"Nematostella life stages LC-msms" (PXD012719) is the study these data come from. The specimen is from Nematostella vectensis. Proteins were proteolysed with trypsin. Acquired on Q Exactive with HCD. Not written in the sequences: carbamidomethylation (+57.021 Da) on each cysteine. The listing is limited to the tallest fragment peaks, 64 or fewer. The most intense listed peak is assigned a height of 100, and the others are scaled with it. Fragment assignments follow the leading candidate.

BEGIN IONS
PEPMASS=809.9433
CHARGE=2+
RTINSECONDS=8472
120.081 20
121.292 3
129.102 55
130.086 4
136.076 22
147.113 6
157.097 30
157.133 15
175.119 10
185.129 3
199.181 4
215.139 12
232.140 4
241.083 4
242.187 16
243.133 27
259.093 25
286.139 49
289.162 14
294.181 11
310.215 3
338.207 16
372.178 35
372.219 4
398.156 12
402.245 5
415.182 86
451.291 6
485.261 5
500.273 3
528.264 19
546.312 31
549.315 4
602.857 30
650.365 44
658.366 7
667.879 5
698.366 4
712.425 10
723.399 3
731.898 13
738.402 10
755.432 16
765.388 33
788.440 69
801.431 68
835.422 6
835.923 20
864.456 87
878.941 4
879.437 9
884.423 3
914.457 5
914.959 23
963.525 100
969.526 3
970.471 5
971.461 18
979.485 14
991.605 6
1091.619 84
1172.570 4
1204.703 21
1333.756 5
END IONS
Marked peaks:
120.081  imm(F)
129.102  a1
157.097  b1
175.119  y1
215.139  internal EI-CO
232.140  y2
241.083  internal EE-H2O
242.187  internal IK
243.133  internal EI
259.093  internal EE
286.139  b2
289.162  y3
372.178  internal EEI
402.245  y4
415.182  b3
485.261  b8²⁺
500.273  a4
528.264  b4
546.312  y10²⁺
549.315  y5
602.857  y11²⁺
650.365  y6
658.366  y12-H2O²⁺
731.898  y13²⁺
738.402  b6-NH3
755.432  b6
765.388  y7
801.431  prec-NH3²⁺
864.456  y8
963.525  y9
969.526  b8
1091.619  y10
1204.703  y11
1333.756  y12
Candidate: (carb)-LEEIKVVDTFLGGR
Confidence: 90%
Elemental formula: C72H119N19O23
Intensity explained: 75%
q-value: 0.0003
Order taken from the database: none